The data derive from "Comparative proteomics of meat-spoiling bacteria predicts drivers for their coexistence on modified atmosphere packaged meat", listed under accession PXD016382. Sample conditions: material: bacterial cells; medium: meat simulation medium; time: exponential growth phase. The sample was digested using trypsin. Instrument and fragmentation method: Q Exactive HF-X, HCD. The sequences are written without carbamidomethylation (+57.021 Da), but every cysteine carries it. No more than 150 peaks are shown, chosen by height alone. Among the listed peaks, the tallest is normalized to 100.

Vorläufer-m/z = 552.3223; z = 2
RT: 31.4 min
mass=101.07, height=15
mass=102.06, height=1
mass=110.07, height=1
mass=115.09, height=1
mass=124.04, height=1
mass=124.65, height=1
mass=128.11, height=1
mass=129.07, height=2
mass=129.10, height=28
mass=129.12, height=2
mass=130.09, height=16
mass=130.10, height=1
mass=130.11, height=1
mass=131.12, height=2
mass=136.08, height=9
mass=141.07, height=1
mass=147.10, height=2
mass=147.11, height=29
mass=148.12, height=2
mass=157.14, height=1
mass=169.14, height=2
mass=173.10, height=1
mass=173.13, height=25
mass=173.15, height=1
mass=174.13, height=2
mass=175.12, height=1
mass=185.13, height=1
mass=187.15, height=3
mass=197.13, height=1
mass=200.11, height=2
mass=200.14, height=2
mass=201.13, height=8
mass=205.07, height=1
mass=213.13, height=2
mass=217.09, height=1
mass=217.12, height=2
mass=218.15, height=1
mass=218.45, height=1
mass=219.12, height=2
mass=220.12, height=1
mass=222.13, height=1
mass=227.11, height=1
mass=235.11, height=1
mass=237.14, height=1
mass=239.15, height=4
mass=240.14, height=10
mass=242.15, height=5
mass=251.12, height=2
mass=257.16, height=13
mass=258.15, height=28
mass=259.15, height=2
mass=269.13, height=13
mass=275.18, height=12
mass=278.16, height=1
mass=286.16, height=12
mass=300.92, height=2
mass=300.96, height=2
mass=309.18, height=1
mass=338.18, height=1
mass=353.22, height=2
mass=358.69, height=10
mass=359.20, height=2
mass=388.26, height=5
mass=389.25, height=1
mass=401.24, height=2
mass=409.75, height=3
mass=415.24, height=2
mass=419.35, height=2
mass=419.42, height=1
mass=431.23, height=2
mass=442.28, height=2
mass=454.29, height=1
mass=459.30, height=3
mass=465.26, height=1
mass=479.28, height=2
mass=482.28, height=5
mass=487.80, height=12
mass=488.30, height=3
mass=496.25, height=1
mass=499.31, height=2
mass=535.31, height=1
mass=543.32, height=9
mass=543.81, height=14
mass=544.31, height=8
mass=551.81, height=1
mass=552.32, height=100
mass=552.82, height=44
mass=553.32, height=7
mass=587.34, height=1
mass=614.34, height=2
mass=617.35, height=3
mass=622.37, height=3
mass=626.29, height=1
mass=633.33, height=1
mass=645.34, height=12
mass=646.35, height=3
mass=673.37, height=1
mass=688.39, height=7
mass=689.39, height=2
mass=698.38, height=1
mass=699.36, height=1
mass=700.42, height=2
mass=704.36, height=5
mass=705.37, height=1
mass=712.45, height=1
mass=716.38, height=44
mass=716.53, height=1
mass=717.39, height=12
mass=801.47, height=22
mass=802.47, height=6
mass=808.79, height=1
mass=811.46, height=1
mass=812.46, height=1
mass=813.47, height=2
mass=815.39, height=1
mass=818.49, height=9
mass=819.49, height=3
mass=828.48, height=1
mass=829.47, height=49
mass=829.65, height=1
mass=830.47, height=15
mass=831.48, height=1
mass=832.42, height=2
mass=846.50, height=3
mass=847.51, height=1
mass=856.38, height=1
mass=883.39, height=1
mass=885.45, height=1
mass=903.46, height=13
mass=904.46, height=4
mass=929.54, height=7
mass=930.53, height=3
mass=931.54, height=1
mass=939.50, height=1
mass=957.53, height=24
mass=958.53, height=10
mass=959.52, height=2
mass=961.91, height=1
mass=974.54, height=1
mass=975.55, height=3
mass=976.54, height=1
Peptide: ERPVYALQK
Confidence: confident, 99%
Modified residues: none
Chemical formula: C50H82N14O14
Monoisotopic mass: 1102.6135 Da
Share of listed intensity explained: 80%
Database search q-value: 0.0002
Neutral mass: 1102.630 Da
Annotation: 147.11 y1, 275.18 y2, 388.26 y3, 459.30 y4, 622.37 y5, 818.49 y7, 409.75 y7 2+, 487.80 y8 2+, 286.16 b2, 482.28 b4, 645.34 b5, 716.38 b6, 358.69 b6 2+, 829.47 b7, 415.24 b7 2+, 957.53 b8, 129.10 y1-H2O, 130.09 y1-NH3, 257.16 y2-H2O, 258.15 y2-NH3, 401.24 y7-NH3 2+, 479.28 y8-NH3 2+, 269.13 b2-NH3, 698.38 b6-H2O, 699.36 b6-NH3, 811.46 b7-H2O, 102.06 a1, 454.29 a4, 617.35 a5, 688.39 a6, 801.47 a7, 929.54 a8, 543.32 precursor-H2O 2+, 543.81 precursor-NH3 2+, 552.32 precursor 2+, 157.14 internal AL-CO, 169.14 internal PV-CO, 185.13 internal AL, 197.13 internal PV, 235.11 internal YA, 242.15 internal LQ, 431.23 internal PVYA, 101.07 immonium Q, 129.12 immonium R, 136.08 immonium Y, 148.12 y1 iso1, 259.15 y2-NH3 iso1, 359.20 b6 2+ iso1, 488.30 y8 2+ iso1, 544.31 precursor-NH3 2+ iso1, 552.82 precursor 2+ iso1, 553.32 precursor 2+ iso2, 646.35 b5 iso1, 689.39 a6 iso1, 717.39 b6 iso1, 802.47 a7 iso1, 812.46 b7-H2O iso1, 819.49 y7 iso1, 830.47 b7 iso1, 831.48 b7 iso2, 958.53 b8 iso1, 959.52 b8 iso2